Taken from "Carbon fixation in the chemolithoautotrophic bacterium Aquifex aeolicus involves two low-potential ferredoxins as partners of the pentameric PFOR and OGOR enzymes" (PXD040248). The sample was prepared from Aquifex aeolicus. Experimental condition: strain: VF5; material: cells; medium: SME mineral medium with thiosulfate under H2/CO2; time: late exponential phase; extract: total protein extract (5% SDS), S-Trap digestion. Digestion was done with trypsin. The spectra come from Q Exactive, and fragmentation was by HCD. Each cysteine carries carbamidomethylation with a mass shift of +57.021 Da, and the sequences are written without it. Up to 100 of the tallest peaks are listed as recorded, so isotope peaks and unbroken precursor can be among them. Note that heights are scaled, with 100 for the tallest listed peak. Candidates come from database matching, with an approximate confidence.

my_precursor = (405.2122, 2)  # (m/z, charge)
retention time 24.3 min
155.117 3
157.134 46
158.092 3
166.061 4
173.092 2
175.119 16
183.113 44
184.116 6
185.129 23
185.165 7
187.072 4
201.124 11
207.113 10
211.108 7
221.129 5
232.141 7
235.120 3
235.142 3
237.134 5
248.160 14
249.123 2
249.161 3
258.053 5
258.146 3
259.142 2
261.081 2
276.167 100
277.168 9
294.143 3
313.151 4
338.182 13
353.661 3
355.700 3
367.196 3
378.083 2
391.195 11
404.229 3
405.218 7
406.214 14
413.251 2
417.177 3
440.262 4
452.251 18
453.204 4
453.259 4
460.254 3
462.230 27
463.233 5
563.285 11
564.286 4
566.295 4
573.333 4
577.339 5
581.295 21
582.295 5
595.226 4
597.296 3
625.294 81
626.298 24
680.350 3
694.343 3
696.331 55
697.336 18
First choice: LAYADTR
ID confidence: 99%
PTMs: none | Error: +2.4 ppm | Explained intensity: 58% | From protein: Uncharacterized lipoprotein aq_1262 (aq_1262, O67301) | Position in protein: 308-314 | Species: Aquifex aeolicus | Residues the ladder does not order: none
Matched peaks:
mz,ion
157.13,a2
158.09,y1-NH3
175.12,y1
185.13,b2
187.07,int AD
259.14,y2-NH3
276.17,y2
277.17,y2 iso1
313.15,y5++
391.20,y3
462.23,y4
463.23,y4 iso1
625.29,y5
626.30,y5 iso1
696.33,y6
697.34,y6 iso1